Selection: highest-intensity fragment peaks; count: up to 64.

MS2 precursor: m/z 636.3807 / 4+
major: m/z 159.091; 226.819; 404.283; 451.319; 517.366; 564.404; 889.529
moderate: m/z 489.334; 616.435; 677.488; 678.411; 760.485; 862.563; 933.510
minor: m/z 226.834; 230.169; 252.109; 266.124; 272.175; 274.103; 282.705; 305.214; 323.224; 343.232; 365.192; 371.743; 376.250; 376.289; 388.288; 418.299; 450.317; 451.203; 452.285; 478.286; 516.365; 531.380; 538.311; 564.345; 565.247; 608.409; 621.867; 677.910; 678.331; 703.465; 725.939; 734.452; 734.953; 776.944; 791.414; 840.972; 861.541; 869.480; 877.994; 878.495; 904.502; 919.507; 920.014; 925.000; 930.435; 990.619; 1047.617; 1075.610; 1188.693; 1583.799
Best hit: (tmtpro)-VIVSGEWLLNHQGQLIK(tmtpro)
Chance of being right: 0.99
PTMs: a TMTpro tag on the N-terminus and a TMTpro tag on K17
Formula: C105[13C]14H194N26[15N]4O30
Calculated mass: 2541.4928 Da
Bonds covered: 15 of 16
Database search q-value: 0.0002
Stretches of unproven order: L9-N10
Labelled peaks:
y(1) +K(tmtpro) 451.319
y(2) +I 564.404
y(2) 2+ 282.705
y(3) +L 677.488
y(5) +GQ 862.563
y(6) +Q 990.619
y(7) 2+ +H 564.345
y(9) 2+ +LN 677.910
y(10) 2+ +L 734.452
b(1) +(tmtpro)-V 404.283
b(2) +I 517.366
b(3) +V 616.435
b(4) +S 703.465
b(5) +G 760.485
b(6) +E 889.529
b(7) +W 1075.610
b(8) +L 1188.693
b(11) 2+ +LNH 776.944
b(12) 2+ +Q 840.972
b(13) 2+ +G 869.480
b(14) 2+ +Q 933.510
y(10)-NH3 2+ 725.939
b(14)-NH3 2+ 925.000
a(1) 376.289
a(6) 861.541
a(7) 1047.617
NH internal 252.109
HQ internal 266.124
SGE internal 274.103
LNH internal 365.192
HQGQ internal 451.203
Imm-W 159.091
whole tag 305.214
y(9) 2+ isotope 678.411
y(10) 2+ isotope 734.953

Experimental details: For digestion, trypsin was used. The instrument used was Orbitrap Fusion Lumos.